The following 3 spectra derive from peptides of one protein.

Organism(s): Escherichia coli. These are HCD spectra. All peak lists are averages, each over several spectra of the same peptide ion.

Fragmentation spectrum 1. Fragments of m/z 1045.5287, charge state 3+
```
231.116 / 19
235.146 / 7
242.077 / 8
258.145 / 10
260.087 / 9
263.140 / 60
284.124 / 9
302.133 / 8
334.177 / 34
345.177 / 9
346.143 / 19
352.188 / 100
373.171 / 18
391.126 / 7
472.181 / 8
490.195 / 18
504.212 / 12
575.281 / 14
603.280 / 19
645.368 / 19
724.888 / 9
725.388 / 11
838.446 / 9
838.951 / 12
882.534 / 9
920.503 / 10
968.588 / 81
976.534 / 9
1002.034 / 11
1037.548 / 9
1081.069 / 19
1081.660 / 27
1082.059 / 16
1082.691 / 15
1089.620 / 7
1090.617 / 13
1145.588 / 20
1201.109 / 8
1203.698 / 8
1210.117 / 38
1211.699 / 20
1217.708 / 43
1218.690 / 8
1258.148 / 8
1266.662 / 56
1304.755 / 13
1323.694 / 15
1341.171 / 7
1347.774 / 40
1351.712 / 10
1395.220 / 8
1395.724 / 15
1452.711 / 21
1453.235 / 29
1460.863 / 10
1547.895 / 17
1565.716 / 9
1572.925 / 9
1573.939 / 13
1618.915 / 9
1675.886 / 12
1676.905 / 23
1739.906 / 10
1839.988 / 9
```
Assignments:
ion	m/z
y6+	645.368
y9+	968.588
y10+	1081.660
y12+	1347.774
y13+	1460.863
y14+	1547.895
y15+	1676.905
y16+	1839.988
y16++	920.503
y17++	1002.034
y18++	1037.548
y19++	1081.069
y20++	1145.588
y21++	1210.117
y22++	1266.662
y24++	1351.712
y25++	1395.220
y26++	1452.711
b2+	231.116
b3+	346.143
b5+	490.195
b6+	603.280
y21-H2O++	1201.109
y22-NH3++	1258.148
b5-H2O+	472.181
a6+	575.281
int(DSG-H2O)	242.077
int(SGI)	258.145
int(DSG)	260.087
int(VDS-H2O)	284.124
int(VDS)	302.133
int(DSGI)	373.171
y25++ iso1	1395.724
y26++ iso1	1453.235
Sequences that fit:
1) MVDSGIIEESAYYESLHELPLIANTIAR 99%

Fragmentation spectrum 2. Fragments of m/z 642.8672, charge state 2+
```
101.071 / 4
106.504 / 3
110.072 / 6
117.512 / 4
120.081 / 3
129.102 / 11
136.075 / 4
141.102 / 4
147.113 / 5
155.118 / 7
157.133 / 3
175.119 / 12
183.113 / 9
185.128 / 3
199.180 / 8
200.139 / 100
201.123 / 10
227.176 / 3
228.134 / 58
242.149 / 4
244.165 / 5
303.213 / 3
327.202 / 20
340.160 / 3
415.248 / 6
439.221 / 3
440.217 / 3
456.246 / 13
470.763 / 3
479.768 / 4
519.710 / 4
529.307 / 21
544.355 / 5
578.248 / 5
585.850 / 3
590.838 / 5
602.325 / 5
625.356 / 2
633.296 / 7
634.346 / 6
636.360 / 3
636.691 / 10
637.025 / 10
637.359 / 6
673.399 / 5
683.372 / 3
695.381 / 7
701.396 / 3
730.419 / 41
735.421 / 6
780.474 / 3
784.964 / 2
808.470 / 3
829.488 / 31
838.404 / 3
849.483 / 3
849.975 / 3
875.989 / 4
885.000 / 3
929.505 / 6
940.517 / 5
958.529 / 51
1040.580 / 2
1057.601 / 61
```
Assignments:
ion	m/z
y1+	147.113
y2+	303.213
y4+	544.355
y5+	673.399
y6+	730.419
y7+	829.488
y7++	415.248
y8+	958.529
y8++	479.768
y9+	1057.601
y9++	529.307
y10++	585.850
b2+	228.134
b3+	327.202
b4+	456.246
y1-H2O+	129.102
y8-H2O+	940.517
y8-H2O++	470.763
y9-NH3+	1040.580
b4-NH3+	439.221
a2+	200.139
int(QI)	242.149
imm Q	101.071
Sequences that fit:
1) NIVEVGEQIRK 99%

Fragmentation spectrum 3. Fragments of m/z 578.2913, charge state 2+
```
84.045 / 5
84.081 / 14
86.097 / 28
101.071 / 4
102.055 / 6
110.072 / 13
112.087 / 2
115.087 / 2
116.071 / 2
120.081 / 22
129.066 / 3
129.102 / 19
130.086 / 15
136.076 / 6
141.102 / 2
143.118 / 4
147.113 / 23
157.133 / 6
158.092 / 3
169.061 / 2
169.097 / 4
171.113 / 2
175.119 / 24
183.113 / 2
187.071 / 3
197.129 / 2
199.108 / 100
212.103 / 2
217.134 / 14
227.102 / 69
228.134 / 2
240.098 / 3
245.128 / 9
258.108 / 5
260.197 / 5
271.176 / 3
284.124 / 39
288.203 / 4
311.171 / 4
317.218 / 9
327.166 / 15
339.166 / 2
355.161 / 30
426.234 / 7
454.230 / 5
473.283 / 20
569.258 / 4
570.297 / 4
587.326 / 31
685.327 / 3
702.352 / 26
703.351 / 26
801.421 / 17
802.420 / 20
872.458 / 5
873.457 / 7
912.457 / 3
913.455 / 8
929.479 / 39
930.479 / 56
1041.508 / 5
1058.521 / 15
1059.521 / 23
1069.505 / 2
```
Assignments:
ion	m/z
y1+	175.119
y2+	288.203
y4+	473.283
y5+	587.326
y6+	702.352
y7+	801.421
y8+	872.458
y9+	929.479
y10+	1058.521
b2+	227.102
b3+	284.124
b4+	355.161
b5+	454.230
b6+	569.258
y1-NH3+	158.092
y2-NH3+	271.176
y5-NH3+	570.297
y6-NH3+	685.327
y9-NH3+	912.457
a2+	199.108
a4+	327.166
a5+	426.234
int(GA)	129.066
int(AV-CO)	143.118
int(EG-H2O)	169.061
int(AV)	171.113
int(EG)	187.071
int(GAV)	228.134
int(EGA-H2O)	240.098
int(EGA)	258.108
imm E-H2O	84.045
imm L/I	86.097
imm Q	101.071
imm E	102.055
imm R-NH3	112.087
Sequences that fit:
1) PEGAVDNGQLR 99%

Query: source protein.
Ketol-acid reductoisomerase (NADP(+)) (ilvC, P05793).

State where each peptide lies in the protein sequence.
NIVEVGEQIRK (135-145), MVDSGIIEESAYYESLHELPLIANTIAR (376-403), PEGAVDNGQLR (449-459).

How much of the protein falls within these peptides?
The peptides include 50 of the 491 residues of the protein (10%).